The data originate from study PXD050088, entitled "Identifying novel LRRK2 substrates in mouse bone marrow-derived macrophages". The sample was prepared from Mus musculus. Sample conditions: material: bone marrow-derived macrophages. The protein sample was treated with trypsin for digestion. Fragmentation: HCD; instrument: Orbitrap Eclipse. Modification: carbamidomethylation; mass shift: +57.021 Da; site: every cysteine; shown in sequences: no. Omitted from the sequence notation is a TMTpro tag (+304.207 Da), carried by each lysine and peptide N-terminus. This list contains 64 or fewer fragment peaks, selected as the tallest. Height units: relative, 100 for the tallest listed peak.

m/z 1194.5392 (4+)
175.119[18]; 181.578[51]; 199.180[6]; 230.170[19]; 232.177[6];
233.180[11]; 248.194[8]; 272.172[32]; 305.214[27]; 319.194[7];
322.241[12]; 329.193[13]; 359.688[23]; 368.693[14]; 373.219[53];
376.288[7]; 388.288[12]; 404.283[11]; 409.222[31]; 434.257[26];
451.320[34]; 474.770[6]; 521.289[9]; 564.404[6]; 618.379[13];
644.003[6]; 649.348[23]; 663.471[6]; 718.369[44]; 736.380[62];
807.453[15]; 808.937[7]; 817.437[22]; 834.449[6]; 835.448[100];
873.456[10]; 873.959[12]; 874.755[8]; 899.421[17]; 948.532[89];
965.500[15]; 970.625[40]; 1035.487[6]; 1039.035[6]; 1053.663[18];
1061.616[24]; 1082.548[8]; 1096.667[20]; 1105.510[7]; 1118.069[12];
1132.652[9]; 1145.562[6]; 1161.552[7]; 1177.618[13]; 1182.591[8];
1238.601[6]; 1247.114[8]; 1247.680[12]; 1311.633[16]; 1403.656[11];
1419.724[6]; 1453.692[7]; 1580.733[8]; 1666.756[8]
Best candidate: ESQSVLIADGDGS[Phospho]EVS[Phospho]DEEEASFPSEERKPGAGEDTPR
Match confidence: 99%
Explained intensity: 62%
Organism: Mus musculus
Precursor neutral mass: 4774.128 Da
Residues whose order the peaks leave open: G10-D11, G12-D17, P24-S25, E27-K29, P30-D35
Peak assignments:
175.119[18] [y1]; 181.578[51] [none]; 199.180[6] [none]; 230.170[19] [none]; 232.177[6] [none];
233.180[11] [none]; 248.194[8] [none]; 272.172[32] [y2]; 305.214[27] [whole tag]; 319.194[7] [none];
322.241[12] [none]; 329.193[13] [none]; 359.688[23] [none]; 368.693[14] [none]; 373.219[53] [y3];
376.288[7] [none]; 388.288[12] [none]; 404.283[11] [none]; 409.222[31] [none]; 434.257[26] [b1];
451.320[34] [none]; 474.770[6] [none]; 521.289[9] [b2]; 564.404[6] [none]; 618.379[13] [none];
644.003[6] [y15^3]; 649.348[23] [b3]; 663.471[6] [none]; 718.369[44] [b4-18]; 736.380[62] [b4];
807.453[15] [a5]; 808.937[7] [y12^2]; 817.437[22] [b5-18]; 834.449[6] [none]; 835.448[100] [b5];
873.456[10] [y13^2]; 873.959[12] [y13^2 13C]; 874.755[8] [y21^3]; 899.421[17] [y9]; 948.532[89] [b6];
965.500[15] [y15^2]; 970.625[40] [none]; 1035.487[6] [none]; 1039.035[6] [y16^2]; 1053.663[18] [none];
1061.616[24] [b7]; 1082.548[8] [y17^2]; 1096.667[20] [none]; 1105.510[7] [none]; 1118.069[12] [y18^2];
1132.652[9] [b8]; 1145.562[6] [none]; 1161.552[7] [none]; 1177.618[13] [none]; 1182.591[8] [y19^2];
1238.601[6] [y20-17^2]; 1247.114[8] [y20^2]; 1247.680[12] [b9]; 1311.633[16] [y21^2]; 1403.656[11] [y23-98^2];
1419.724[6] [b11]; 1453.692[7] [none]; 1580.733[8] [none]; 1666.756[8] [none]